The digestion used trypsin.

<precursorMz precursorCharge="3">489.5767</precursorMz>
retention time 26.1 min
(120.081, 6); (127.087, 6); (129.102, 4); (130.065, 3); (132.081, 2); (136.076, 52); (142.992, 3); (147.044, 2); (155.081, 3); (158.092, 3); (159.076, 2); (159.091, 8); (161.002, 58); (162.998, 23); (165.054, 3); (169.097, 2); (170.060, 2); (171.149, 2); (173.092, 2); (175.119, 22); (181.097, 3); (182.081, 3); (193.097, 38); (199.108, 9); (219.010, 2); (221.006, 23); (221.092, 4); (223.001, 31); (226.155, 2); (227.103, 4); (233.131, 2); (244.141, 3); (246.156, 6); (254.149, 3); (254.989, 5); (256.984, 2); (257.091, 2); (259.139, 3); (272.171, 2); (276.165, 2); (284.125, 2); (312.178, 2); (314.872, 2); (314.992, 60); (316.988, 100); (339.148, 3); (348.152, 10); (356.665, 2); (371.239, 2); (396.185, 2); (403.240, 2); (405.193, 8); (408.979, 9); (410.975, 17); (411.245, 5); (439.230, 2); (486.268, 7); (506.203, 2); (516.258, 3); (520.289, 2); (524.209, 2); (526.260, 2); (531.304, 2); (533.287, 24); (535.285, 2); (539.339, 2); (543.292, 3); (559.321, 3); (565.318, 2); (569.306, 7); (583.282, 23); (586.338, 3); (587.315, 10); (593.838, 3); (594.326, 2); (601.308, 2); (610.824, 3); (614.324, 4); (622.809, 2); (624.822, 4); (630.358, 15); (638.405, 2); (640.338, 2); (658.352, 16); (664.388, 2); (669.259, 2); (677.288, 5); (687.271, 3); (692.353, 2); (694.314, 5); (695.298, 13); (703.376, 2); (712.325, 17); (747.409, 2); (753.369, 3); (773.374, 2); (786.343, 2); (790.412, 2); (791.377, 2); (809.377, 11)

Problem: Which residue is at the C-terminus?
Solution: R (arginine).

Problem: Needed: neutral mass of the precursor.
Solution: First m/z − 1.00728, then × 3: 1465.708 Da.

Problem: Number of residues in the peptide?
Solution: It contains 13 residues.

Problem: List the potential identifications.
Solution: SRLETAPEGSYTR [0.90]

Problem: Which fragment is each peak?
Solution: 175.119 is y(1)+, 276.165 is y(2)+, 439.230 is y(3)+, 526.260 is y(4)+, 583.282 is y(5)+, 712.325 is y(6)+, 356.665 is y(6)++, 809.377 is y(7)+, 405.193 is y(7)++, 244.141 is b(2)+, 486.268 is b(4)+, 587.315 is b(5)+, 658.352 is b(6)+, 158.092 is y(1)-NH3+, 259.139 is y(2)-NH3+, 694.314 is y(6)-H2O+, 695.298 is y(6)-NH3+, 348.152 is y(6)-NH3++, 396.185 is y(7)-H2O++, 569.306 is b(5)-H2O+, 640.338 is b(6)-H2O+, 559.321 is a(5)+, 630.358 is a(6)+, 284.125 is internal-PEG, 136.076 is immonium Y

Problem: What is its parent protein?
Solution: Histidine biosynthesis trifunctional protein (PTSG_05145, F2UAM5, Salpingoeca rosetta), residues 306 to 318.

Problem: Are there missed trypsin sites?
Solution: No cut occurred after R2, so the count is 1.

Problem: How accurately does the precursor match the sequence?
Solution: The m/z calculates to 489.5793, so the error is -5.3 ppm.

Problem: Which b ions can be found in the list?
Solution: b2, b4, b5 and b6.